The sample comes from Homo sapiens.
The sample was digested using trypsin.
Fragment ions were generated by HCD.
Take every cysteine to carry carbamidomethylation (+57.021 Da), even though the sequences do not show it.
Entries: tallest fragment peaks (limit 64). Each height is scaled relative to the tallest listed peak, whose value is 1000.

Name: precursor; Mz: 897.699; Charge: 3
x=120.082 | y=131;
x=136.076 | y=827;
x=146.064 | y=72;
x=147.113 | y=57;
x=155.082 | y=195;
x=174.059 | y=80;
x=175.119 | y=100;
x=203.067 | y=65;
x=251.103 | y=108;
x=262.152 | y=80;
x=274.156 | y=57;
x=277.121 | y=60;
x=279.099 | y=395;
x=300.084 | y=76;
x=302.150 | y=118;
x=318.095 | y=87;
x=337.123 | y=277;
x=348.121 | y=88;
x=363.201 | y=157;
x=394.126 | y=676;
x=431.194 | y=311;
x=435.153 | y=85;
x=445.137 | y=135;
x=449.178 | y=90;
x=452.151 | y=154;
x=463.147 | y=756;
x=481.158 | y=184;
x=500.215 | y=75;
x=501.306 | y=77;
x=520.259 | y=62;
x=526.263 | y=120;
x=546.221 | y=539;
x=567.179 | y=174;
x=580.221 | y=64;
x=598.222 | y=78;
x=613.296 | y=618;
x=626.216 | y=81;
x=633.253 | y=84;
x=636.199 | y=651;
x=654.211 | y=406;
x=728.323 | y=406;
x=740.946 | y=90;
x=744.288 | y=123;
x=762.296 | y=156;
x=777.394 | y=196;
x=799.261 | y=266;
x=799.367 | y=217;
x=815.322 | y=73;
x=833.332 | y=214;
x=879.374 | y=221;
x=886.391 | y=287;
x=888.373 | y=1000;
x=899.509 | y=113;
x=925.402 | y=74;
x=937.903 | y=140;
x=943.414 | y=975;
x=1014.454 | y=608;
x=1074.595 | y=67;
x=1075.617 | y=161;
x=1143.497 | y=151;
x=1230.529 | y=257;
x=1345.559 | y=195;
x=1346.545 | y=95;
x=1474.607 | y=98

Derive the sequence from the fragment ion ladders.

The precursor at m/z 897.699, charge 3+, has a neutral mass of 2690.075 Da.

y series, reading in from the C-terminus, initial value water plus a proton (19.018):
y1 175.119: +156.101 = R
y2 262.152: +87.033 = S
y3 363.201: +101.049 = T
y4 526.263: +163.062 = Y
y5 613.296: +87.033 = S
y6 728.323: +115.027 = D
y7 799.367: +71.044 = A
y8 886.391: +87.024 = S
y9 943.414: +57.023 = G
y10 1014.454: +71.040 = A
y11 1143.497: +129.043 = E
y12 1230.529: +87.032 = S
y13 1345.559: +115.030 = D
y14 1474.607: +129.048 = E
Between the last y ion and the whole peptide (MH+): 1216.48 = an open gap

b series, N-terminal residue first, counted from a proton (1.007):
b1 174.059: +173.052 = M with the terminal +42.01
b2 337.123: +163.064 = Y
b3 452.151: +115.028 = D
b4 567.179: +115.028 = D
b5 654.211: +87.032 = S
b ion 1346.545: +692.334 = an open gap

Across the two ladders, b 654.211 to the complement of y 1474.607: 563.27 = an open gap

From these steps alone: (ac)-MYDDS(563.27 Da)EDSEAGSADSYTSR.

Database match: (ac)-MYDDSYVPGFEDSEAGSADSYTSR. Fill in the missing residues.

563.27 = YVPGF (calculated 563.274)
Peptide mass: 2690.060 Da (calculated).

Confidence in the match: 0.99
Fragment matches: y1 = 175.119 | y2 = 262.152 | y3 = 363.201 | y4 = 526.263 | y5 = 613.296 | y6 = 728.323 | y7 = 799.367 | y8 = 886.391 | y9 = 943.414 | y10 = 1014.454 | y11 = 1143.497 | y12 = 1230.529 | y13 = 1345.559 | y14 = 1474.607 | y17^2 = 888.373 | y18^2 = 937.903 | b1 = 174.059 | b2 = 337.123 | b3 = 452.151 | b4 = 567.179 | b5 = 654.211 | b11 = 1346.545 | y9-H2O = 925.402 | y17-H2O^2 = 879.374 | b5-H2O = 636.199 | b6-H2O = 799.261 | a1 = 146.064 | a5 = 626.216 | internal-PG = 155.082 | internal-DS = 203.067 | internal-SY = 251.103 | internal-FE = 277.121 | internal-YD = 279.099 | internal-DDS-H2O = 300.084 | internal-PGF = 302.150 | internal-DDS = 318.095 | internal-YDD = 394.126 | internal-PGFE = 431.194 | internal-YDDS = 481.158 | internal-PGFED = 546.221 | internal-PGFEDS = 633.253 | F immonium = 120.082 | Y immonium = 136.076